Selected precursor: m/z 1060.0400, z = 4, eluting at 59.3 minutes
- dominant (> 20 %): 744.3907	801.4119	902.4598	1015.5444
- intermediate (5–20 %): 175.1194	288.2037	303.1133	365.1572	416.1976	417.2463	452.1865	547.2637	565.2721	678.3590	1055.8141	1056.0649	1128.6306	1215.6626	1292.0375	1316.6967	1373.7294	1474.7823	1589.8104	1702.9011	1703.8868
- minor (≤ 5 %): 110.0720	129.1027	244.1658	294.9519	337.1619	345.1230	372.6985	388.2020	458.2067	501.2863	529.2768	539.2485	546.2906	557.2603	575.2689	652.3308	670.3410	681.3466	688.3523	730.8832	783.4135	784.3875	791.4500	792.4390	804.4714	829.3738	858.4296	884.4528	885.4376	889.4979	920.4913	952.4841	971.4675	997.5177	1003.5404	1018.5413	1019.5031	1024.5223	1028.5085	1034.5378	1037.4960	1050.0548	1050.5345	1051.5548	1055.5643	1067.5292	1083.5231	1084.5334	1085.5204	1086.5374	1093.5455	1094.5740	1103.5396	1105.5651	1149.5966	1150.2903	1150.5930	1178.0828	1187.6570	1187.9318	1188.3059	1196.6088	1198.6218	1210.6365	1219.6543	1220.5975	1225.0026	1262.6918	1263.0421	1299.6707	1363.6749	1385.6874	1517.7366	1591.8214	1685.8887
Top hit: [Carbamyl]-QIHMERVKVGPGLTLC[Carbamidomethyl]AKGC[Carbamidomethyl]AAILDTGTSLITGPTEEIR isolated at M+1 [probable, 85%]
PTMs: carbamylation on the N-terminus, carbamidomethylation on C16 and carbamidomethylation on C20
Chemical formula: C180H307N53O58S3
Matched intensity: 65%
Cleavages seen: 14 of 38
Organism: Homo sapiens
Order not shown by the fragments: Q1-I23, G27-T28, P34-T35
Peak annotations: 110.0720 (immonium H); 175.1194 (y(1)); 288.2037 (y(2)); 303.1133 (internal C[Carbamidomethyl]AA); 372.6985 (y(6)++); 416.1976 (internal C[Carbamidomethyl]AAI); 417.2463 (y(3)); 546.2906 (y(4)); 678.3590 (y(13)-H2O++); 744.3907 (y(6)); 784.3875 (y(7)-NH3); 801.4119 (y(7)); 884.4528 (y(8)-H2O); 885.4376 (y(8)-NH3); 902.4598 (y(8)); 1015.5444 (y(9)); 1050.5345 (y(20)-H2O++); 1051.5548 (b(19)-NH3++); 1128.6306 (y(10)); 1215.6626 (y(11)); 1299.6707 (y(12)-NH3); 1373.7294 (y(13)); 1474.7823 (y(14)); 1589.8104 (y(15)); 1702.9011 (y(16))

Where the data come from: Organism of origin: Homo sapiens. Precursor fragmentation: HCD.